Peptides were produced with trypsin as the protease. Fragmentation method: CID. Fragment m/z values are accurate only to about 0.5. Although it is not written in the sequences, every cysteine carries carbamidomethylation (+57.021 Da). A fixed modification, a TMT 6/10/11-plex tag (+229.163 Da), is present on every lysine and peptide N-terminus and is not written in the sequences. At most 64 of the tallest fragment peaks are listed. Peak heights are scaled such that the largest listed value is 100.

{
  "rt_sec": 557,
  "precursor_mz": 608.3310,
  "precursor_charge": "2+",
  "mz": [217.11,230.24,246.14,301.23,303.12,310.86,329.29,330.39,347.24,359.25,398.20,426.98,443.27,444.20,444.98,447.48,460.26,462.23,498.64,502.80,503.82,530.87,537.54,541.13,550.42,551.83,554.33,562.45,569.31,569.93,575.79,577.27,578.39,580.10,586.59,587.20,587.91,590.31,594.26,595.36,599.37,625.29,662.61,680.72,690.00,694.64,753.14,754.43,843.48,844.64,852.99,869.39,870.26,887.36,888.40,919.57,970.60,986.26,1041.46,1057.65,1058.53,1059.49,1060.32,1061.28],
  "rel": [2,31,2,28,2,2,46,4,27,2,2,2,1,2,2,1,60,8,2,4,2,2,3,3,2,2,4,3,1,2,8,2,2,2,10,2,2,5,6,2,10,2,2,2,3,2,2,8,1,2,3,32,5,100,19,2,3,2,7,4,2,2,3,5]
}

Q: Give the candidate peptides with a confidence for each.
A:
- VPQAEDTAR | 99%

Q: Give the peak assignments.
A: 246.14 (y2) | 347.24 (y3) | 462.23 (y4) | 887.36 (y8) | 329.29 (b1) | 554.33 (b3) | 625.29 (b4) | 754.43 (b5) | 869.39 (b6) | 970.60 (b7) | 1041.46 (b8) | 301.23 (a1) | 599.37 (parent-H2O 2+) | 870.26 (b6 13C) | 888.40 (y8 13C)

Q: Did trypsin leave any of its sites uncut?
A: It has none.

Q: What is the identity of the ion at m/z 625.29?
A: Identity of m/z 625.29: b4 - the first 4 residues (VPQA), charge 1+.

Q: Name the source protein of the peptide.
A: MAD2L1-binding protein (Mad2l1bp, Q9DCX1, Mus musculus), residues 104 to 112.

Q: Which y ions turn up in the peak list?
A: y2, y3, y4 and y8.